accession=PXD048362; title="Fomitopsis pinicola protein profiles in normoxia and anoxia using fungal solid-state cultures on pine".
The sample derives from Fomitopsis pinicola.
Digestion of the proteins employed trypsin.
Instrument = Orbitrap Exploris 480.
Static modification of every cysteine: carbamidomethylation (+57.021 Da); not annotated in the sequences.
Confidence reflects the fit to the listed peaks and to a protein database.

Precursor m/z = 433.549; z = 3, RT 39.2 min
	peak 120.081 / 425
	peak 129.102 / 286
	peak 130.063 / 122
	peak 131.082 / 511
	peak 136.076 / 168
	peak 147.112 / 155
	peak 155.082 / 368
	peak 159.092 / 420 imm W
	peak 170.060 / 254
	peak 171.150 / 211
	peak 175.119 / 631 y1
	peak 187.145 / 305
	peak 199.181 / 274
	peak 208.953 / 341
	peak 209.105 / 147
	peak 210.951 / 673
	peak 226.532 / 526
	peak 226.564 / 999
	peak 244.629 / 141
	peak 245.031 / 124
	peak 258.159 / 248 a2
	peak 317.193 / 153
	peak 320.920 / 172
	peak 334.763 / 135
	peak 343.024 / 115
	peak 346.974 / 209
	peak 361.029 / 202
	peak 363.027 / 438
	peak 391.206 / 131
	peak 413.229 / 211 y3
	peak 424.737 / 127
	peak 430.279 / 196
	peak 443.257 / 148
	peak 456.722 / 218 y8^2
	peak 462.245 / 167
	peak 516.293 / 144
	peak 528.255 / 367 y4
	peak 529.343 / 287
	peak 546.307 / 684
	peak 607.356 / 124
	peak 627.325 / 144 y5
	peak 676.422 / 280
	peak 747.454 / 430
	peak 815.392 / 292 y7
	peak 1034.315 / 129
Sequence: WVTPGMVDTHR
Certainty: firm, 99%
Mods: none | Formula: C57H87N17O16S | Calculated mass: 1297.6237 Da | Matched intensity: 20% | Bond coverage: 6 of 10 | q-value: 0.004 | Source protein: Amidohydrolase-related domain-containing protein (FOMPIDRAFT_85725, S8E1X4) | Protein positions: 56-66 | Measured neutral mass: 1297.625 Da | Order taken from the database: W1-T3, G5-M6, T9-H10